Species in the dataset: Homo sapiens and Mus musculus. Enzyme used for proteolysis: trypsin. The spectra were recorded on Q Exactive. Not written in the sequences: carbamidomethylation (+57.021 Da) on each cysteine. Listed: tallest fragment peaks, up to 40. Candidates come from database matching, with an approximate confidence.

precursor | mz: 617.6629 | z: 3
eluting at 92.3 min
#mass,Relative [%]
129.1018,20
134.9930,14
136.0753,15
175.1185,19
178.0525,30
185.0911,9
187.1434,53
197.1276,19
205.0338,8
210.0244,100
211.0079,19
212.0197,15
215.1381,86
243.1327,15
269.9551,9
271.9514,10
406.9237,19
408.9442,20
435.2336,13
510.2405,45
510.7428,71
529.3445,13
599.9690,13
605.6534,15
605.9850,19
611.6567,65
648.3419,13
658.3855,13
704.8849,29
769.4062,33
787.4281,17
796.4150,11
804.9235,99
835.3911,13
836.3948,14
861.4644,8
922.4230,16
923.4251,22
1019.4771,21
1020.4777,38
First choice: ELAELRHSQEELLQR, probability 99%
Mods: none | Formula: C78H131N25O27 | Error: +1.2 ppm | Intensity explained: 39% | Protein match: Enhancer of mRNA-decapping protein 4 (EDC4, Q6P2E9) | Stretches of unproven order: R6-Q9, L12-Q14
Explained peaks: {"y1": 175.1185, "a2": 215.1381, "b2": 243.1327, "y4": 529.3445, "precursor-H2O+++": 611.6567, "y10++": 648.3419, "y5": 658.3855, "y11++": 704.8849, "y12++": 769.4062, "y6": 787.4281, "y13-NH3++": 796.4150, "y13++": 804.9235, "y14++": 861.4644}